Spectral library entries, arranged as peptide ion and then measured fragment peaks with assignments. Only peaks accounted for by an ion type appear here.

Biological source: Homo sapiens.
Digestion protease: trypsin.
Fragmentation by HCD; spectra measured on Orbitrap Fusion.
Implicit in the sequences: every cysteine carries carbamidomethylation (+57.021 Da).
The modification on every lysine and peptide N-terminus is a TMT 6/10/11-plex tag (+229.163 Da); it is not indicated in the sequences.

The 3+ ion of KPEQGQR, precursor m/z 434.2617
158.092 (13) [y1-NH3+] 175.119 (51) [y1+] 230.170 (100) [tag ion] 294.217 (33) [b1++] 357.678 (6) [y6++] 360.198 (8) [y3+] 407.264 (29) [b3++] 471.294 (13) [b4++] 488.256 (19) [y4+] 499.806 (20) [b5++]
563.829 (8) [b6++] 587.429 (9) [b1+] 697.317 (11) [y6-NH3+] 714.351 (69) [y6+]
P(correct): 0.98

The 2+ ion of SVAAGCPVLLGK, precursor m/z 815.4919
169.134 (9) [int(PV-CO)] 197.128 (7) [int(PV)] 230.170 (100) [tag ion] 289.096 (3) [int(AGC)] 289.206 (12) [a1+] 310.213 (11) [int(PVL)] 317.201 (48) [b1+] 357.160 (5) [int(CPV)] 360.134 (3) [int(AAGC)] 376.275 (25) [y1+]
388.275 (24) [a2+] 398.257 (5) [b2-H2O+] 414.180 (4) [int(GCPV)] 415.284 (5) [y2-H2O+] 416.270 (39) [b2+] 433.296 (55) [y2+] 459.312 (7) [a3+] 487.307 (55) [b3+] 546.380 (32) [y3+] 558.342 (31) [b4+]
615.365 (29) [b5+] 659.464 (32) [y4+] 747.400 (38) [a6+] 775.395 (59) [b6+] 855.585 (54) [y6+] 872.445 (4) [b7+] 943.519 (12) [a8+] 971.516 (28) [b8+] 1072.635 (17) [y8+] 1084.593 (22) [b9+]
1143.667 (13) [y9+] 1197.688 (11) [b10+] 1254.714 (4) [b11+] 1313.776 (9) [y11+]
P(correct): 0.99

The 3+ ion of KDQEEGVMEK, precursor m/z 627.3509
230.170 (100) [tag ion] 294.219 (5) [b1++] 351.730 (94) [b2++] 376.275 (43) [y1+] 415.760 (18) [b3++] 480.285 (26) [b4++] 505.317 (31) [y2+] 544.802 (28) [b5++] 573.314 (56) [b6++] 587.438 (4) [b1+]
621.346 (16) [p-H2O+++] 622.847 (25) [b7++] 636.357 (46) [y3+] 688.365 (15) [b8++] 702.457 (8) [b2+] 735.428 (6) [y4+] 752.894 (10) [b9++] 792.440 (24) [y5+] 921.492 (13) [y6+] 959.558 (8) [b4+]
1050.524 (9) [y7+] 1088.581 (9) [b5+] 1145.616 (10) [b6+] 1161.567 (8) [y8-NH3+] 1178.588 (16) [y8+] 1244.686 (9) [b7+] 1293.602 (7) [y9+] 1375.725 (6) [b8+]
P(correct): 0.99

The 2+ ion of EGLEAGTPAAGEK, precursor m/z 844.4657
169.096 (3) [int(PA)] 230.169 (100) [tag ion] 240.133 (2) [int(PAA)] 297.157 (2) [int(PAAG)] 331.216 (19) [a1+] 359.211 (29) [b1+] 376.274 (38) [y1+] 388.236 (2) [a2+] 416.233 (31) [b2+] 426.198 (4) [int(PAAGE)]
501.322 (24) [a3+] 505.319 (8) [y2+] 529.318 (30) [b3+] 562.338 (29) [y3+] 630.365 (11) [a4+] 633.375 (24) [y4+] 658.358 (54) [b4+] 701.405 (7) [a5+] 704.406 (8) [y5+] 729.396 (28) [b5+]
783.448 (4) [y6-H2O+] 786.418 (32) [b6+] 801.464 (86) [y6+] 835.461 (12) [p-H2O++] 859.469 (25) [a7+] 869.455 (8) [b7-H2O+] 887.466 (43) [b7+] 902.508 (12) [y7+] 941.525 (2) [y8-H2O+] 959.533 (22) [y8+]
966.515 (2) [b8-H2O+] 1012.553 (2) [y9-H2O+] 1027.562 (4) [a9+] 1030.571 (20) [y9+] 1055.556 (15) [b9+] 1126.589 (11) [b10+] 1141.600 (4) [y10-H2O+] 1159.617 (15) [y10+] 1183.610 (5) [b11+] 1272.697 (3) [y11+]
1294.652 (2) [b12-H2O+] 1329.711 (12) [y12+]
P(correct): 0.99

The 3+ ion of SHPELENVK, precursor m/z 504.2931
199.108 (25) [int(PE-CO)] 227.102 (36) [int(PE)] 227.634 (7) [b2++] 230.170 (69) [tag ion] 276.164 (4) [b3++] 289.209 (8) [a1+] 317.201 (36) [b1+] 340.189 (12) [int(PEL)] 340.681 (58) [b4++] 376.275 (74) [y1+]
397.228 (14) [b5++] 426.266 (34) [a2+] 436.254 (11) [b2-H2O+] 454.261 (100) [b2+] 461.748 (9) [b6++] 475.346 (16) [y2+] 572.368 (6) [y3-NH3+] 589.386 (33) [y3+] 680.363 (10) [b4+] 700.427 (8) [y4-H2O+]
701.402 (7) [y4-NH3+] 831.518 (16) [y5+] 960.554 (5) [y6+]
P(correct): 0.99